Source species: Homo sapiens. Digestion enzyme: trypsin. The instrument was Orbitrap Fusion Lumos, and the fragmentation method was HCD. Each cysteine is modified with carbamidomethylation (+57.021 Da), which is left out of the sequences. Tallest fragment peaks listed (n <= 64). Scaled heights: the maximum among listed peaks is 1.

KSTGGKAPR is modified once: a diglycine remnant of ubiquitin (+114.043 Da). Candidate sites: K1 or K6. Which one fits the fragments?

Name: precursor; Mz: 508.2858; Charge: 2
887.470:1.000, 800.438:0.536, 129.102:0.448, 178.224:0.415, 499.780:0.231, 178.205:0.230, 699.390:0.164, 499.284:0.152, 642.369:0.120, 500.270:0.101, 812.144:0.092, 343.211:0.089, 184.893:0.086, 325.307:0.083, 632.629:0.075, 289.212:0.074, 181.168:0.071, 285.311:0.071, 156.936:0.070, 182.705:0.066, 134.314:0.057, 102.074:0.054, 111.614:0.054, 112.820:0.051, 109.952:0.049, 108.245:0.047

The peptide is KSTGGK[GG]APR, with the modification on K6. The site that agrees with y6 at 699.390, y7 at 800.438 and y8 at 887.470 is K6 and not K1.

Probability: 99%
Peaks accounted for:
343.21: y3
499.28: parent-H2O++
642.37: y5
699.39: y6
800.44: y7
887.47: y8